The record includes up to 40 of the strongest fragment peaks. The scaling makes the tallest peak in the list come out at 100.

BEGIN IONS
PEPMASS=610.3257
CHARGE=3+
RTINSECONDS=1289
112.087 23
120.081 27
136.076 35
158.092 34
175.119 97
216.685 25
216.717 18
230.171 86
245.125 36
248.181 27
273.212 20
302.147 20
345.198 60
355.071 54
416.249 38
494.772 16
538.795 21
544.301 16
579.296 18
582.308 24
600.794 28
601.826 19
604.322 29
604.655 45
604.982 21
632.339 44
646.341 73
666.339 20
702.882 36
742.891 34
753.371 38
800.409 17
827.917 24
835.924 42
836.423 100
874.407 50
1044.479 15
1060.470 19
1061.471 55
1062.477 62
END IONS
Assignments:
175.119	y1+ +R
742.891	y10++
345.198	b1+ +(+229.16)-D
416.249	b3++ +K(+229.16)E
538.795	b5++ +MN
582.308	b6++ +S
646.341	b7++ +Q
702.882	b8++ +I
158.092	y1-NH3+
245.125	y2-NH3+
604.322	p-H2O+++
604.655	p-NH3+++
112.087	imm(R-NH3)
136.076	imm(Y)
230.171	intact tag
Potential peptides:
- (+229.16)-DK(+229.16)EMNSQIYSR (99%)
PTMs: a TMT 6/10/11-plex tag on the N-terminus and a TMT 6/10/11-plex tag on K2
Elemental formula: C72[13C]8H131N19[15N]2O25S
Theoretical neutral mass: 1827.9555 Da
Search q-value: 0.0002

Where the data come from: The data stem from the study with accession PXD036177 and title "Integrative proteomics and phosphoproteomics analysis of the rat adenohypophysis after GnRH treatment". Species of origin: Rattus norvegicus. Experimental condition: material: adenohypophysis; multiplexed conditions: negative control and GnRH (gonadorelin) treated. Digested with trypsin. Which instrument and fragmentation? Q Exactive HF and HCD.